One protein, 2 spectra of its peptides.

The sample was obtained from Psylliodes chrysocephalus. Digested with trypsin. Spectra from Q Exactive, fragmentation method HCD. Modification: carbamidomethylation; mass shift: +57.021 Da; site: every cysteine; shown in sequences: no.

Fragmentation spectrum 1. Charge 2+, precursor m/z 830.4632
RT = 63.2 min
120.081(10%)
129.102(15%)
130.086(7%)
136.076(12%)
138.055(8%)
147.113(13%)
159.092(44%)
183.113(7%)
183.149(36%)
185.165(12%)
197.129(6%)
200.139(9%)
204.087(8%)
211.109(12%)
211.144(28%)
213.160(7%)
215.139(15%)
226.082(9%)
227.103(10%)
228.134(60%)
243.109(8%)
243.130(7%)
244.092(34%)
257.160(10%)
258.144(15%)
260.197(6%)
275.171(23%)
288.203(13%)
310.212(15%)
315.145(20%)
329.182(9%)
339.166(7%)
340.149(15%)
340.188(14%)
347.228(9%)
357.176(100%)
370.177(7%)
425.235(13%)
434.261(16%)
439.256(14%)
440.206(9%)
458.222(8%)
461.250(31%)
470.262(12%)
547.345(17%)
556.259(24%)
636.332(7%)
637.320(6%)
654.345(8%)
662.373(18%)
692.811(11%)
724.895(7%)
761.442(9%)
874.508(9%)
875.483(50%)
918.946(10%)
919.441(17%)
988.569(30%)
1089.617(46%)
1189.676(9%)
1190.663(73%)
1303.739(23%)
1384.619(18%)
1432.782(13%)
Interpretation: INELTTINVN[Deamidated]LSSIK
Estimated probability: 99%
Interpreted peaks:
357.176,b3
1190.663,y11
228.134,b2
875.483,y8
1089.617,y10
244.092,internal-NE
988.569,y9
1303.739,y12
662.373,y6
547.345,y5
434.261,y4
340.149,b3-17
129.102,y1-18
215.139,internal-LT
147.113,y1
1432.782,y13
470.262,b4
211.109,b2-17
761.442,y7
226.082,internal-NE-18
347.228,y3
200.139,a2
329.182,a3
654.345,b6-18
458.222,internal-NELT
339.166,b3-18
130.086,y1-17
197.129,internal-LT-18
260.197,y2

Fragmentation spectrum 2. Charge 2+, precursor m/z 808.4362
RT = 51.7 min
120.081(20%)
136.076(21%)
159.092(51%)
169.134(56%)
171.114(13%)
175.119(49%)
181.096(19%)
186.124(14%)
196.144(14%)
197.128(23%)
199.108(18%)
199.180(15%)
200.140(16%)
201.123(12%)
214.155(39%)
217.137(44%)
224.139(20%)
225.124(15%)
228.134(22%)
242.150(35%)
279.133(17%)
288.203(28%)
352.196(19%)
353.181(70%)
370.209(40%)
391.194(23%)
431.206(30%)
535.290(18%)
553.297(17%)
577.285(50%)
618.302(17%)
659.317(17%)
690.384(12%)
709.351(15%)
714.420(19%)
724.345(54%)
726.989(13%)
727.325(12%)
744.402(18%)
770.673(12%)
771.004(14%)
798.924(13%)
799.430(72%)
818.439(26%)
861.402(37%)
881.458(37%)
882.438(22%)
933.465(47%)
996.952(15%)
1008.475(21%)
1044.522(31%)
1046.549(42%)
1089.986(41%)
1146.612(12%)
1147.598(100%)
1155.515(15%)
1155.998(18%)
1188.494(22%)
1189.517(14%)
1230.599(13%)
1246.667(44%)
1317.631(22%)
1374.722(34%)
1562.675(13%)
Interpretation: QLQVTLDQLSVSQ[Deamidated]R
Estimated probability: 98%
Interpreted peaks:
1147.598,y10
799.430,precursor-18(2+)
353.181,b3-17
175.119,y1
933.465,y8
1246.667,y11
1046.549,y9
370.209,b3
214.155,a2
242.150,b2
1374.722,y12
818.439,y7
391.194,y3
228.134,internal-QV
224.139,b2-18
352.196,b3-18
744.402,y13(2+)
553.297,b5-17
200.140,internal-QV-28
225.124,b2-17
690.384,y6
201.123,internal-VT

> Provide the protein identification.
Paramyosin (PSYICH_LOCUS13448, A0A9P0GES1).

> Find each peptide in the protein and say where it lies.
QLQVTLDQLSVSQR (592-605), INELTTINVNLSSIK (642-656).

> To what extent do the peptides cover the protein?
29 of 878 residues, which is 3%.